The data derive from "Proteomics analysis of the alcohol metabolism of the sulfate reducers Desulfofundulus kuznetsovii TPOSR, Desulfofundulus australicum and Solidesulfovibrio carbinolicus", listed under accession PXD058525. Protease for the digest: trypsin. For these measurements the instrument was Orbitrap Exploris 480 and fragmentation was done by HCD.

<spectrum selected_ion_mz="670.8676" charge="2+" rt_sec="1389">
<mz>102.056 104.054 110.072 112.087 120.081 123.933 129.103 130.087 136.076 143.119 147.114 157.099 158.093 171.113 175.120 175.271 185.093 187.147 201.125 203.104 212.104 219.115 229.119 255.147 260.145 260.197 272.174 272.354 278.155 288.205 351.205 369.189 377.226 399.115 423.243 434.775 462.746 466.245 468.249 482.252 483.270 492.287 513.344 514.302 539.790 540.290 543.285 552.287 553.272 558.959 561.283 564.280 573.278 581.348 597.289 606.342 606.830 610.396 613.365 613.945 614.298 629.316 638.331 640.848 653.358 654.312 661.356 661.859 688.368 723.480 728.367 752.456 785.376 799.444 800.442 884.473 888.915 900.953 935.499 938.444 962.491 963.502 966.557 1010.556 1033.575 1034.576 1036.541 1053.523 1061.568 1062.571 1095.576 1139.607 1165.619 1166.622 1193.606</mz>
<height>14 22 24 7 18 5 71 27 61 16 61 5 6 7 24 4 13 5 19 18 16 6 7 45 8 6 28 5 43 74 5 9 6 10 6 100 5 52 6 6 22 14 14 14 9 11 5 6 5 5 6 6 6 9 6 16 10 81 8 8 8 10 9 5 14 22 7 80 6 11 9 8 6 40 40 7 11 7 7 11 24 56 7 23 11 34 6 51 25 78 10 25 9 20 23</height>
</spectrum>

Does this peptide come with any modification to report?
No, none.

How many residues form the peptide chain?
11 amino acid residues.

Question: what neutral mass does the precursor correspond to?
Mass (neutral) 1339.721 Da, computed as (m/z − 1.00728) × 2.

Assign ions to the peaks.
175.120 → y1 +R
288.205 → y2 +L
514.302 → y4 +PE
613.365 → y5 +V
434.775 → y7 2+ +VR
492.287 → y8 2+ +D
606.342 → y10 2+ +VE
229.119 → b2 +EV
728.367 → b6
462.746 → b8 2+ +VP
1053.523 → b9 +E
1166.622 → b10 +L
158.093 → y1-NH3
752.456 → y6-NH3
966.557 → y8-NH3
1095.576 → y9-NH3
102.056 → a1
201.125 → a2
661.859 → parent-H2O 2+
112.087 → R-NH3 immonium

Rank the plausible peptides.
EVEDVRVPELR (firm)
Likely interfering peptide: TTEGDDLPPGVIK/2 at m/z 671.35, with y1 147.114, b2 203.104, y2 260.197, y5 513.344, y6 610.396, y7 723.480, y10 1010.556, y11 1139.607